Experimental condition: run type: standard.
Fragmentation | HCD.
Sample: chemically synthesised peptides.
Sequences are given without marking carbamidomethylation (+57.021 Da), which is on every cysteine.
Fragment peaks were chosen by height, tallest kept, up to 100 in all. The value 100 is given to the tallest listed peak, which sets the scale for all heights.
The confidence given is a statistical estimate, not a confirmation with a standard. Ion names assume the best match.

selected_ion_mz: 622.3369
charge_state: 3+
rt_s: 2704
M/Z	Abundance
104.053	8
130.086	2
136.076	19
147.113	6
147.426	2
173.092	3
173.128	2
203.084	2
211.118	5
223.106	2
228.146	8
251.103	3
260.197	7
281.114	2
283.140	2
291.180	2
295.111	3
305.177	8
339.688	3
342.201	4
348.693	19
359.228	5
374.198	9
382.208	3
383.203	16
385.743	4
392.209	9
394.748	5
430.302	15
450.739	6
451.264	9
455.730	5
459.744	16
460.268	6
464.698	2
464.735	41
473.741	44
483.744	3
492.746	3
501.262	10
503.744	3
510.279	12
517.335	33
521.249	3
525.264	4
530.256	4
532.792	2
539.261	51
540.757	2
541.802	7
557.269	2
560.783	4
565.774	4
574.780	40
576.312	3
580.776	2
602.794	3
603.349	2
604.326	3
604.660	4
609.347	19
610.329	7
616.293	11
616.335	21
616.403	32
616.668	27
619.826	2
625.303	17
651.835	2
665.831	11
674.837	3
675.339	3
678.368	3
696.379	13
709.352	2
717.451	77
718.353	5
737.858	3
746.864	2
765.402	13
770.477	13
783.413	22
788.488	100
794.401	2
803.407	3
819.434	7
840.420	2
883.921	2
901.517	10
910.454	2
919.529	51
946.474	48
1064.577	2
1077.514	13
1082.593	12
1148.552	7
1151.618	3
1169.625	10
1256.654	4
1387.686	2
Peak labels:
y8 788.488
y7 717.451
b10^2 539.261
y9 919.529
b9 946.474
b9^2 473.741
b9-18^2 464.735
b11^2 574.780
y5 517.335
y6 616.403
parent-18^3 iso1 616.668
b8 783.413
parent-18^3 616.335
b6 609.347
imm Y 136.076
b7^2 348.693
b12^2 625.303
b8-18^2 383.203
y4 430.302
b10 1077.514
b7 696.379
y8-18 770.477
b8-18 765.402
b5 510.279
y10 1082.593
b12-18^2 616.293
b13-18^2 665.831
y11 1169.625
y9-18 901.517
y9-18^2 451.264
b8^2 392.209
b2 228.146
imm M 104.053
b6^2 305.177
y10^2 541.802
b11 1148.552
y2 260.197
y16^2 819.434
y9^2 460.268
y1 147.113
b14^2 718.353
b2-17 211.118
y8^2 394.748
y7^2 359.228
b11-18^2 565.774
y12 1256.654
b10-18^2 530.256
y8-18^2 385.743
b15-18^2 737.858
internal SY 251.103
internal PGQV 382.208
y11-18 1151.618
b13^2 iso1 675.339
y11-18^2 576.312
y13^2 678.368
b13^2 674.837
internal YM 295.111
b16^2 803.407
internal AT 173.092
b7-18^2 339.688
y1-17 130.086
internal MA 203.084
internal SY-28 223.106
b14-18^2 709.352
y10-18 1064.577
internal PGQ 283.140
y12-18^2 619.826
b15^2 746.864
b16-18^2 794.401
y10-18^2 532.792
Matches: {"ARPGQVSSYMATVSGLLK": 0.99}
Modifications: none; Chemical formula: C81H137N23O25S; Monoisotopic mass: 1863.9877 Da; Precursor error: +0.6 ppm; Matched intensity: 90%; Measured neutral mass: 1863.989 Da